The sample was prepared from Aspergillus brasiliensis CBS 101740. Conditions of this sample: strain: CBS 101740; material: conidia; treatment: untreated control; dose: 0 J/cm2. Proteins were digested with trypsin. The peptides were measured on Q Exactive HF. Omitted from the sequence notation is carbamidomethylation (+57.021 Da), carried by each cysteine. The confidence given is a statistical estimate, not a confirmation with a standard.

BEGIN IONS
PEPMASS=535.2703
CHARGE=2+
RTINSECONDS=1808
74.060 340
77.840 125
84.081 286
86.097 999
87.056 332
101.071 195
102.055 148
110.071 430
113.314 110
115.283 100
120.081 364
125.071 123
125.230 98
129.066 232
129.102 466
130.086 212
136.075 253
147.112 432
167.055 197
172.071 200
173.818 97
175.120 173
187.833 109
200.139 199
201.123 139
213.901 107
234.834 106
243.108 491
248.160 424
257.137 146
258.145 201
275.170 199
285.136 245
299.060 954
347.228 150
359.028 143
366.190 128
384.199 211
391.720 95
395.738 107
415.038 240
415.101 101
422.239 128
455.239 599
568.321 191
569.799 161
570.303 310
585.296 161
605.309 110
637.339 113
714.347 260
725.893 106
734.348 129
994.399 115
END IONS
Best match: AGNLEYFQK [very high, 99%]
Mods: none
Share of listed intensity explained: 42%
Source protein: L-tyrosine decarboxylase C-terminal domain-containing protein (ASPBRDRAFT_71362, A0A1L9V2J7)
Observed mass: 1068.526 Da
Fragment annotation: 84.08 imm. K-17; 86.10 imm. L/I; 87.06 imm. N; 101.07 a2; 102.06 imm. E; 120.08 imm. F; 129.07 b2; 129.10 y1-18; 130.09 y1-17; 136.08 imm. Y; 147.11 y1; 243.11 b3; 258.15 y2-17; 275.17 y2; 422.24 y3; 585.30 y4; 714.35 y5